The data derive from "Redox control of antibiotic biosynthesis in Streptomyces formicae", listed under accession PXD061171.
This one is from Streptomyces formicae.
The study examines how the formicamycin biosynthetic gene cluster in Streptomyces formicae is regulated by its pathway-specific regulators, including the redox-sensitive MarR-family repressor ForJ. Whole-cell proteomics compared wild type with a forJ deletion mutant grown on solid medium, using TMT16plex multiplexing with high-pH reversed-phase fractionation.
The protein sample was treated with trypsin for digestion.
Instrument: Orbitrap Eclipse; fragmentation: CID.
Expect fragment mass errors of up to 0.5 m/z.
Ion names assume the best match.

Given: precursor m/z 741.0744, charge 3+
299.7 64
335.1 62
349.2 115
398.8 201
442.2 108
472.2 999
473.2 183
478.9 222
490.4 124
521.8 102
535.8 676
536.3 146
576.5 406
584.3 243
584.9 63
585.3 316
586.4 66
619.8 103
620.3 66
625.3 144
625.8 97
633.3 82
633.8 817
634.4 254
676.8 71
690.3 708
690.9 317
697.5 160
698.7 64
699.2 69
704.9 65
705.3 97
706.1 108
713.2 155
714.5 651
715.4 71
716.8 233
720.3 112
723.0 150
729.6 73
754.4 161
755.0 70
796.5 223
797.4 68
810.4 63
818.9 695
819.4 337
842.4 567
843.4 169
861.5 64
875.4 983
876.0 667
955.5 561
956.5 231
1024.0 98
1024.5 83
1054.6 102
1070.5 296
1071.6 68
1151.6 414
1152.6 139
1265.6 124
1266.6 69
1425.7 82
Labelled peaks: 472.2 [y4], 585.3 [y5], 714.5 [y6], 842.4 [y7], 955.5 [y8], 1054.6 [y9], 1151.6 [y10], 576.5 [y10^2], 1265.6 [y11], 633.3 [y11^2], 1425.7 [y12], 713.2 [y12^2], 442.2 [b1], 299.7 [b3^2], 697.5 [b4], 349.2 [b4^2], 796.5 [b5], 398.8 [b5^2], 1070.5 [b7], 535.8 [b7^2], 584.3 [b8^2], 690.3 [b10^2], 818.9 [b12^2], 875.4 [b13^2], 1024.0 [b16^2], 473.2 [y4+i], 586.4 [y5+i], 715.4 [y6+i], 797.4 [b5+i], 843.4 [y7+i], 1071.6 [b7+i], 1152.6 [y10+i]
Call: (+304.21)-HVGVVC(+57.02)NPVLQELPAER - 0.99
Precursor error: +0.2 ppm
Explained intensity: 65%
Bond coverage: 13 of 16
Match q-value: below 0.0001
From protein: Peptide deformylase (def, A0A291QFZ6)
Species: Streptomyces formicae